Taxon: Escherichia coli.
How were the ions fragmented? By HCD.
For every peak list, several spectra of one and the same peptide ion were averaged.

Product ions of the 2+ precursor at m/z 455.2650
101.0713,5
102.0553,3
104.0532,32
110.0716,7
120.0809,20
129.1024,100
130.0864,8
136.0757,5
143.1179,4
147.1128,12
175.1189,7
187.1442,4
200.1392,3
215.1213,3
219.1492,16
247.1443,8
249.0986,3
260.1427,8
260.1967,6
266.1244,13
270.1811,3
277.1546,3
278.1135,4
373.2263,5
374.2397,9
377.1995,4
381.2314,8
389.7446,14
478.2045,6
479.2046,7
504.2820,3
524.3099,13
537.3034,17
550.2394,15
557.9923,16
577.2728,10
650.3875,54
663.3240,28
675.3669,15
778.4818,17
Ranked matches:
  MKLYNLK: 0.99
Modifications: none
Intensity explained: 57%
Organism: Escherichia coli
Explained peaks:
y1 147.11
y2 260.20
y3 374.24
y4 537.30
y5 650.39
y6 778.48
y6++ 389.74
b2 260.14
b3 373.23
y1-H2O 129.10
y1-NH3 130.09
y6-NH3++ 381.23
internal LYNL 504.28
immonium M 104.05
immonium Y 136.08